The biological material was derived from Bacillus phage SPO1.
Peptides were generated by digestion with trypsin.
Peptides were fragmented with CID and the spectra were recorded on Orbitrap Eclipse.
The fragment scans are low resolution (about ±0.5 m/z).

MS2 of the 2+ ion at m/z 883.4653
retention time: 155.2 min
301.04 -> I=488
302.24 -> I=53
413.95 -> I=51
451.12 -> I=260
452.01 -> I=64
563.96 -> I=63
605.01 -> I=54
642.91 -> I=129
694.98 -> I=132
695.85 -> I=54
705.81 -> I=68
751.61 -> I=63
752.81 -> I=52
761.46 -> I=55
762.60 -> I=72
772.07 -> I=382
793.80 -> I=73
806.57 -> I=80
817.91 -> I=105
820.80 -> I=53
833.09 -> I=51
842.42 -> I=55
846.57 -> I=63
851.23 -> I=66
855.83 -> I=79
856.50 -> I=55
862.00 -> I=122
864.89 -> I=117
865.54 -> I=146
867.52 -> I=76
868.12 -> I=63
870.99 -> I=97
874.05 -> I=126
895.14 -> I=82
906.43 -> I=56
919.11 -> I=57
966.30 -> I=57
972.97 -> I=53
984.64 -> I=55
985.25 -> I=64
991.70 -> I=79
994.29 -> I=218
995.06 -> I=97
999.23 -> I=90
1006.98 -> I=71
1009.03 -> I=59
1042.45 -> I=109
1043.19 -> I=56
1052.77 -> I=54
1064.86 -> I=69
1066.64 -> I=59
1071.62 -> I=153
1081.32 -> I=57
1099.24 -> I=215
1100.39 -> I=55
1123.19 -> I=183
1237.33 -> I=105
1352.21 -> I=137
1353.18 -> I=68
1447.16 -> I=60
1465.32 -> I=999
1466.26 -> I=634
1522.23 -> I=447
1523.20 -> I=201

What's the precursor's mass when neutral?
The neutral mass is 1764.916 Da, from (m/z − 1.00728) × 2.

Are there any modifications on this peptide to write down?
Yep: a TMTpro tag on the N-terminus.

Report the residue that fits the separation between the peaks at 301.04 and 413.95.
Peak-to-peak difference 112.91; matches leucine or isoleucine (L/I), residue mass 113.08.

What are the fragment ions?
ion	m/z
y3	301.04
y4	413.95
y7	642.91
y8	772.07
y9	870.99
b4	694.98
b6	895.14
b7	994.29
b8	1123.19
b10	1237.33
b11	1352.21
b12	1465.32
parent-H2O++	874.05
b4 isotope	695.85
b11 isotope	1353.18
b12 isotope	1466.26

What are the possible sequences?
[TMTpro]-SFGVSIVEGGDIGPQ
ID confidence: confident, 99%

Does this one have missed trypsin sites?
The peptide contains none.

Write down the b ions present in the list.
b4, b6, b7, b8, b10, b11 and b12.